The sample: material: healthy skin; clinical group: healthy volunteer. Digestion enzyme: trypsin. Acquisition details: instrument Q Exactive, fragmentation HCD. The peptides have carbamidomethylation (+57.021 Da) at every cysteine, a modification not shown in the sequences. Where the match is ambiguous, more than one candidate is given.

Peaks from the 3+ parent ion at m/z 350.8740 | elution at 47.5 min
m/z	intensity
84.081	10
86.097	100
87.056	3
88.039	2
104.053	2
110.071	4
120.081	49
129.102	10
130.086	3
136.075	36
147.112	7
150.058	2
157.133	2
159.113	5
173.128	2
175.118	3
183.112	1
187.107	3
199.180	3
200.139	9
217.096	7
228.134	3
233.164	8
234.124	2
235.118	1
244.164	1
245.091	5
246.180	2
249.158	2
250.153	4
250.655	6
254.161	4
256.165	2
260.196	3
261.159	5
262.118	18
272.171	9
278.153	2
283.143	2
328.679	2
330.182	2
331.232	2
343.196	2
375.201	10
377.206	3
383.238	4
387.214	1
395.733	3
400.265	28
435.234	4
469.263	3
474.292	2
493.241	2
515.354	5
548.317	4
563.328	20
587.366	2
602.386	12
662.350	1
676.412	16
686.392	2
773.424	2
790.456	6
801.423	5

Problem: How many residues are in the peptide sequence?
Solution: 8 residues in total.

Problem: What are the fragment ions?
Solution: 147.112 [y1], 400.265 [y3], 563.328 [y4], 676.412 [y5], 790.456 [y6], 395.733 [y6^2], 469.263 [y7^2], 261.159 [b2], 375.201 [b3], 129.102 [y1-H2O], 130.086 [y1-NH3], 383.238 [y3-NH3], 773.424 [y6-NH3], 387.214 [y6-NH3^2], 233.164 [a2], 200.139 [internal NL-CO], 228.134 [internal NL], 234.124 [internal FN-CO], 254.161 [internal PR], 262.118 [internal FN], 84.081 [imm(K-NH3)], 86.097 [imm(L/I)], 87.056 [imm(N)], 120.081 [imm(F)], 136.075 [imm(Y)]

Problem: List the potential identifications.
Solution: IFNLYPRK (confidence 99%)

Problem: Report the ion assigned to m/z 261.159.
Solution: Ion: b2. m/z: 261.159. Corresponds to the first 2 residues (IF), charge 1+.

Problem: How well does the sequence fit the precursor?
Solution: The theoretical value, m/z 350.8747, yields a relative error of -1.9 ppm.